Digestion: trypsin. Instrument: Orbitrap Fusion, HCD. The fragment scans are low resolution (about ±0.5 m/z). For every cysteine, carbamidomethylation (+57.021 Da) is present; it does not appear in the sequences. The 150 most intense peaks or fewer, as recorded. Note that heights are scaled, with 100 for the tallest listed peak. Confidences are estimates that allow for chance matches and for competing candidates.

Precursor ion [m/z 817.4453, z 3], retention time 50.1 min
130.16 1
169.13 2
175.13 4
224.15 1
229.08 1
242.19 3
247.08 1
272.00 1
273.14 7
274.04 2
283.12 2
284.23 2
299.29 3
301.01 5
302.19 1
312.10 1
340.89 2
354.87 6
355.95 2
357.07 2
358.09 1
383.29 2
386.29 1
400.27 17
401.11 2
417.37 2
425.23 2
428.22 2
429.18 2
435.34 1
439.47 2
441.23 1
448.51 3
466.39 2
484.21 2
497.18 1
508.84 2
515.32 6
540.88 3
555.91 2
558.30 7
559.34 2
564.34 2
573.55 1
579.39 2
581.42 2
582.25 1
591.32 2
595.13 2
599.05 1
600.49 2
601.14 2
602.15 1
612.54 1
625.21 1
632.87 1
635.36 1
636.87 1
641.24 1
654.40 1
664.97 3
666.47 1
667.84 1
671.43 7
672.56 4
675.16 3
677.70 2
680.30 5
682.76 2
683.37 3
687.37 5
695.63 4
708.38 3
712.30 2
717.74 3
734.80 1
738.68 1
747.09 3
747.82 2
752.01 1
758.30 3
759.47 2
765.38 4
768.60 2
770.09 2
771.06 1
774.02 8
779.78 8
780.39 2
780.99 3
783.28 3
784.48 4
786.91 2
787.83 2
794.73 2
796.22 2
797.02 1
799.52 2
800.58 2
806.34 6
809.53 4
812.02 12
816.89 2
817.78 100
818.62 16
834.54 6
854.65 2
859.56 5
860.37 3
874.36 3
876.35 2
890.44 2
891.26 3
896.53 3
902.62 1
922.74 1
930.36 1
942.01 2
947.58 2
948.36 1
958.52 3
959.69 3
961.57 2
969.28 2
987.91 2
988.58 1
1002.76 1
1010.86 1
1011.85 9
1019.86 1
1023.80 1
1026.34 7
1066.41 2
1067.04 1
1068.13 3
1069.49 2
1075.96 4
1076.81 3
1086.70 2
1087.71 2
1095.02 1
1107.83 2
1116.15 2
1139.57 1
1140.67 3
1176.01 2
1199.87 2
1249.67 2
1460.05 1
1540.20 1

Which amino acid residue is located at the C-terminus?
That is arginine (R).

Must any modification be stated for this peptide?
No, there is none to report.

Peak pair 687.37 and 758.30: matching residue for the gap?
Delta = 70.93; match: alanine (A) (residue mass 71.04).

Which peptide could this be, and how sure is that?
#1 NWQELIKPNKLQVTAGDDPKR [secure, 99%]

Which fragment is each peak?
  175.13 y1
  400.27 y3
  515.32 y4
  687.37 y6
  758.30 y7
  859.56 y8
  958.52 y9
  600.49 y11(2+)
  770.09 y14(2+)
  890.44 y16(2+)
  1011.85 y18(2+)
  779.78 y20(3+)
  301.01 b2
  429.18 b3
  558.30 b4
  671.43 b5
  784.48 b6
  747.09 b12(2+)
  1026.34 b18(2+)
  383.29 y3-17
  283.12 b2-18
  273.14 a2
  401.11 y3 M+1
  559.34 b4 M+1
  672.56 b5 M+1
  860.37 y8 M+1

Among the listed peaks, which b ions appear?
b2, b3, b4, b5, b6, b12 and b18.

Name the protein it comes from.
DNA-directed RNA polymerase subunit alpha (rpoA, B7L0S5), residues 6 to 26.

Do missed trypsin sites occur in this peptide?
2, C-terminal to K10 and K20.

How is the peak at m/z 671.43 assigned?
Identity of m/z 671.43: b5 - the first 5 residues (NWQEL), charge 1+.